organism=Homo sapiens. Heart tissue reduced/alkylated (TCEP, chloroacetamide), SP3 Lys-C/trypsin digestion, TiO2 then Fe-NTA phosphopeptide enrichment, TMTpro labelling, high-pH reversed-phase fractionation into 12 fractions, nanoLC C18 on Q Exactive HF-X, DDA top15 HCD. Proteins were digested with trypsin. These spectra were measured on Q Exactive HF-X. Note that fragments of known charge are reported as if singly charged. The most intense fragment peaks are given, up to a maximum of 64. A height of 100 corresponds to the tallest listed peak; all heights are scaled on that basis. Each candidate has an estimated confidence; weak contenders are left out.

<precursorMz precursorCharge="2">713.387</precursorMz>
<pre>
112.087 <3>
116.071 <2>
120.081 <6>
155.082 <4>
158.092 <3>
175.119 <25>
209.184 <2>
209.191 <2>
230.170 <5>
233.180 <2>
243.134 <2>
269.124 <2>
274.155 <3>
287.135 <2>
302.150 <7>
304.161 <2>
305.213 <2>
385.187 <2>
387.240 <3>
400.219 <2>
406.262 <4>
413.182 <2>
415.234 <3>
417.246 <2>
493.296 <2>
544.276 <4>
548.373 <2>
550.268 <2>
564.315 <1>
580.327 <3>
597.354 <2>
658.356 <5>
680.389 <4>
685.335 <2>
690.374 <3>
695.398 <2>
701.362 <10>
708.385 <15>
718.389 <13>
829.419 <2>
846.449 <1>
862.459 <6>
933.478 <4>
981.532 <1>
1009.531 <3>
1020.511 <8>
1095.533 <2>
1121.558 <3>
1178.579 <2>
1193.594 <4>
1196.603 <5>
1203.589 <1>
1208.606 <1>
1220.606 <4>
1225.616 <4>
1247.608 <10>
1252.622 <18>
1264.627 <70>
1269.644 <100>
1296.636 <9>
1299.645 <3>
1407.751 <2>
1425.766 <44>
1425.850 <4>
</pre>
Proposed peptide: (tmtpro)-TSSQPGFLER (confidence 0.99)
Modified residues: a TMTpro tag on the N-terminus
Elemental formula: C56[13C]7H101N15[15N]2O20
Calculated monoisotopic mass: 1424.7584 Da
Cleavages seen: 8 of 9
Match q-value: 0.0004
Protein match: Transmembrane protein 43 (TMEM43, Q9BTV4)
Residues: 19-28
Taxon: Homo sapiens
Order not fixed by the main ion series: P5-G6
Peak labels: 112.087 -> immonium R-NH3; 120.081 -> immonium F; 158.092 -> y1-NH3; 175.119 -> y1; 287.135 -> y2-NH3; 302.150 -> PGF internal; 304.161 -> y2; 305.213 -> cleaved tag; 400.219 -> y3-NH3; 406.262 -> b1; 415.234 -> PGFL internal; 417.246 -> y3; 493.296 -> b2; 544.276 -> PGFLE internal; 564.315 -> y4; 580.327 -> b3; 680.389 -> a4; 690.374 -> b4-H2O; 701.362 -> y6-NH3; 708.385 -> b4; 718.389 -> y6; 829.419 -> y7-NH3; 846.449 -> y7; 862.459 -> b6; 933.478 -> y8; 981.532 -> a7; 1009.531 -> b7; 1020.511 -> y9; 1425.766 -> parent